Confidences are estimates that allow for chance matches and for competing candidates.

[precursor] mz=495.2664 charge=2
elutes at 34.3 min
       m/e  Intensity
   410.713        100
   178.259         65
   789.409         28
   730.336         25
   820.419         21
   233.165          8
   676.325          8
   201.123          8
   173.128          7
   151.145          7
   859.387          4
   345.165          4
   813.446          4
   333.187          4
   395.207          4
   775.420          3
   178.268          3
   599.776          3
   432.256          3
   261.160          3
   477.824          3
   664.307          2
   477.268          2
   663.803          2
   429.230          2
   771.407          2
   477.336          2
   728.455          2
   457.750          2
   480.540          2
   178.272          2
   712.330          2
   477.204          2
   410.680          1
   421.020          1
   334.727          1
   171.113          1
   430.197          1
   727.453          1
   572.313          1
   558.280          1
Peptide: TVIDEVRTG
Assignment confidence: 99%
Calculated mass: 988.5189 Da; Precursor error: -0.7 ppm; Share of listed intensity explained: 20%; Cleavages seen: 7 of 8; Neutral mass: 988.518 Da; Order taken from the database: T1-V2
What each peak is: [(333.187, "y3+"), (432.256, "y4+"), (676.325, "y6+"), (789.409, "y7+"), (395.207, "y7++"), (201.123, "b2+"), (429.230, "b4+"), (558.280, "b5+"), (813.446, "b7+"), (457.750, "b8++"), (173.128, "a2+")]

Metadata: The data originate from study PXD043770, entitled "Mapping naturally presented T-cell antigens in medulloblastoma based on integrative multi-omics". Sample organism: Homo sapiens. Recorded for this sample: material: brain tumor tissue; clinical group: medulloblastoma; extract: HLA class I immunoprecipitation (W6/32). These peptides were analyzed without prior protease digestion. Which instrument and fragmentation? Orbitrap Fusion Lumos and CID.